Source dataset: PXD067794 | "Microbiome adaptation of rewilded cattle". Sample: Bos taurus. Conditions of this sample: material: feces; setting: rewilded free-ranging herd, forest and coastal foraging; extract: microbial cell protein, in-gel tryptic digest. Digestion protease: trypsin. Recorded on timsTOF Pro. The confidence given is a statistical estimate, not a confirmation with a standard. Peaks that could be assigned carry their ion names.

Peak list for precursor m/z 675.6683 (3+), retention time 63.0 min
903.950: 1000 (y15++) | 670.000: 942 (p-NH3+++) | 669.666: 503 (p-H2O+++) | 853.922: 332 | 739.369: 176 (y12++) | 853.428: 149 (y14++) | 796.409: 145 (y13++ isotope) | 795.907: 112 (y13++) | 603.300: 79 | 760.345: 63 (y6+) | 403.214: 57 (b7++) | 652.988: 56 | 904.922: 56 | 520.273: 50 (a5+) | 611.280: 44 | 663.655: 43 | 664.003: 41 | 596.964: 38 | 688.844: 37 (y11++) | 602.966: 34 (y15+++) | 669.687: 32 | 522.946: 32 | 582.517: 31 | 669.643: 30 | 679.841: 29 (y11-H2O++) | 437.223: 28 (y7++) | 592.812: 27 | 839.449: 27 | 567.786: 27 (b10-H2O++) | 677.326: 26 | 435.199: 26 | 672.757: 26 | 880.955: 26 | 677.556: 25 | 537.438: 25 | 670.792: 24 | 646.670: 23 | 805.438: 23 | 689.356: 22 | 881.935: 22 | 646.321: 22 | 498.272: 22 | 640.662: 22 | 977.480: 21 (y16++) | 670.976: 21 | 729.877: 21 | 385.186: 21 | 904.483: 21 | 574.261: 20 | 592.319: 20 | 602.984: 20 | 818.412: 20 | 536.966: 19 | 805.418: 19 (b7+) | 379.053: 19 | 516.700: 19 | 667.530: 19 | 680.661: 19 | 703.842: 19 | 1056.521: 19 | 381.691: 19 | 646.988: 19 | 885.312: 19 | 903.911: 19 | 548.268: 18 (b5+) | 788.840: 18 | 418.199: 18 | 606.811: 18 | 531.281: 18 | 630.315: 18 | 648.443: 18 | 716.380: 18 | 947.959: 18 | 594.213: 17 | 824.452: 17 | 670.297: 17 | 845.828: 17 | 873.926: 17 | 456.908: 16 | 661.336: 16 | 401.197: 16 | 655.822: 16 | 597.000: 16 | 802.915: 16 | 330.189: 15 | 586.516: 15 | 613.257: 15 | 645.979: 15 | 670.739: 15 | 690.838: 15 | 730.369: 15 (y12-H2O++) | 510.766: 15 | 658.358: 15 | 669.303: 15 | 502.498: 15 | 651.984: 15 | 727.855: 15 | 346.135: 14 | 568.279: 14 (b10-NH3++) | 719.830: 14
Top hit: AFTDLTRPYSLFS[Formyl]YSTK
Confidence in the match: 35%
Lower-ranked matches: AFTDLTRPYSLFSYS[Formyl]TK (confidence 35%); AFTDLTRPYSLFSYST[Formyl]K (confidence 20%); something unlisted (confidence 10%)
Localization is not certain.
Source protein: Mucosal pentraxin (MPTX, Q3T166); Location: 58-74; Observed mass: 2023.983 Da